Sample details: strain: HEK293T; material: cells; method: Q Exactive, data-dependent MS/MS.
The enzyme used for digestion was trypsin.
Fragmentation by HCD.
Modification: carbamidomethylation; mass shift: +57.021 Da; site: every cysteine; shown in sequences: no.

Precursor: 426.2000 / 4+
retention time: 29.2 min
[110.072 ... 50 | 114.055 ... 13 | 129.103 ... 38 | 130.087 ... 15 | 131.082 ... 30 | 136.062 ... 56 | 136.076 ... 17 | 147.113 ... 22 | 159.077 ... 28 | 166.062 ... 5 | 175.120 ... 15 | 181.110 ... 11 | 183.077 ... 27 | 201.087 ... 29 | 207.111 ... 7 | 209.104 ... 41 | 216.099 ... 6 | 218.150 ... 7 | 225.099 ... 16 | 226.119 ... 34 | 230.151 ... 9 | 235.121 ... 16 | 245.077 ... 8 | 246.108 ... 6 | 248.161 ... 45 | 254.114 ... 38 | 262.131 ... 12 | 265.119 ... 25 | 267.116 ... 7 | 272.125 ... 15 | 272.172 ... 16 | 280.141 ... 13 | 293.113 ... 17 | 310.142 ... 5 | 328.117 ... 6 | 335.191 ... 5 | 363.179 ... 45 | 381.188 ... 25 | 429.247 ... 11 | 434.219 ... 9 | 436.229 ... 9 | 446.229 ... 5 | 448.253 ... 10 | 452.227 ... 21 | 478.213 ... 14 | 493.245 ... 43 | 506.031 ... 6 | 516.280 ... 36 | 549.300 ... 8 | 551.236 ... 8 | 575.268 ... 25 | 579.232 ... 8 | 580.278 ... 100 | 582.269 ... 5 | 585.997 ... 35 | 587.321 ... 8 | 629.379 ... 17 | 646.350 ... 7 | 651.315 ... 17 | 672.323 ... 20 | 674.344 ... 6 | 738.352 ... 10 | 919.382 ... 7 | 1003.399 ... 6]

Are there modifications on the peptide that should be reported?
No reportable modification.

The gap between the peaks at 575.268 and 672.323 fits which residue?
Delta = 97.055; match: proline (P) (residue mass 97.053).

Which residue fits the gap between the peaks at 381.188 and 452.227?
The distance between the peaks is 71.039, which fits the residue mass of alanine (A), 71.037.

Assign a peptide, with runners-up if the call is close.
HAATAPPHSCPPDDTK
Estimated probability: 90%
Competing matches: none close

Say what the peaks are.
imm. H at 110.072, y1-H2O+ at 129.103, y1-NH3+ at 130.087, y1+ at 147.113, a2+ at 181.110, b2+ at 209.104, y2-H2O+ at 230.151, y2+ at 248.161, b3-H2O+ at 262.131, b3+ at 280.141, int PPD at 310.142, int PDD at 328.117, b4-H2O+ at 363.179, b4+ at 381.188, b5-H2O+ at 434.219, b5+ at 452.227, y4+ at 478.213, y5+ at 575.268, int PPHSC at 579.232, y6+ at 672.323, y8+ at 919.382

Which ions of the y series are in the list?
y1, y2, y4, y5, y6 and y8.

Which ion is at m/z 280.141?
m/z 280.141: b3+, the first 3 residues (HAA), charge 1+.